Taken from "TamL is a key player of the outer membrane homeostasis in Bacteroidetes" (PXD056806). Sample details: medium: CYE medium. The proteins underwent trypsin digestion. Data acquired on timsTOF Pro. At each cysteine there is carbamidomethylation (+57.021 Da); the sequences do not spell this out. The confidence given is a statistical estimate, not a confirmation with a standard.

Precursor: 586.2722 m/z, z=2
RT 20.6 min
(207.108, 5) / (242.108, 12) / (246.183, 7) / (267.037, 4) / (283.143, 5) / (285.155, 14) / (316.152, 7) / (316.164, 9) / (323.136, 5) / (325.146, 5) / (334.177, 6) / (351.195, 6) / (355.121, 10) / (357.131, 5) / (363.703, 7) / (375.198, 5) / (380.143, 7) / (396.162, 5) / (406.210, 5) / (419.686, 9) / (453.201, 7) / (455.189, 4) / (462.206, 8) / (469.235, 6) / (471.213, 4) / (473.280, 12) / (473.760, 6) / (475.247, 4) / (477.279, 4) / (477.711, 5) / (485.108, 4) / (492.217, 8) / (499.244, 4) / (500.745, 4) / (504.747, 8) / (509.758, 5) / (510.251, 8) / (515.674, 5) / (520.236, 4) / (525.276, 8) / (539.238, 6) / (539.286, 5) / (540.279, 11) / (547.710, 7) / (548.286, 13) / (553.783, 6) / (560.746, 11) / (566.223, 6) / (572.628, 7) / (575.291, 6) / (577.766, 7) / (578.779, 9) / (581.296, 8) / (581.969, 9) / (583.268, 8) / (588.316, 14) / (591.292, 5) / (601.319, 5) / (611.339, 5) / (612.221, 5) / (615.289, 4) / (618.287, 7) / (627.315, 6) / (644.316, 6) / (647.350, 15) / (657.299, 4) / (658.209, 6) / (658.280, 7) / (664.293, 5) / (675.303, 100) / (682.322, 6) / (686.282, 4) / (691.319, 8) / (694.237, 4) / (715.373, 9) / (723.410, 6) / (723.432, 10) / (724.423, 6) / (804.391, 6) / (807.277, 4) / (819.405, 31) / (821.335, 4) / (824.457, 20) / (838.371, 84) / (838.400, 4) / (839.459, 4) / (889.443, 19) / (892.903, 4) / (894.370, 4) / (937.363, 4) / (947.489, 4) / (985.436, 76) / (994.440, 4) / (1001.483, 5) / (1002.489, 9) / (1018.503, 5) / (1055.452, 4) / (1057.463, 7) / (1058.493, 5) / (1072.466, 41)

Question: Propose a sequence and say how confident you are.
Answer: {"VSFYGNENNK": "high"}

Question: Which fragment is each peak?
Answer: 675.303 [y(6)]; 838.371 [y(7)]; 985.436 [y(8)]; 1072.466 [y(9)]; 316.164 [b(3)-H2O]; 419.686 [y(7)²⁺]; 658.280 [y(6)-NH3]; 577.766 [p-NH3²⁺]; 618.287 [y(5)]; 334.177 [b(3)]; 375.198 [y(3)]; 821.335 [y(7)-NH3]; 455.189 [SFYG internal]; 1055.452 [y(9)-NH3]; 657.299 [y(6)-H2O]; 894.370 [b(8)-NH3]

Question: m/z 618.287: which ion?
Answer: m/z 618.287 represents y(5), namely the last 5 residues (NENNK), charge 1+.

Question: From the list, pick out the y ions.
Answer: y3, y5, y6, y7, y8 and y9.

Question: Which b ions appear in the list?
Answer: b3.

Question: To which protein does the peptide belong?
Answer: Calcineurin-like phosphoesterase (SAMN05444388_102505, A0A1M5JGP1), residues 368 to 377.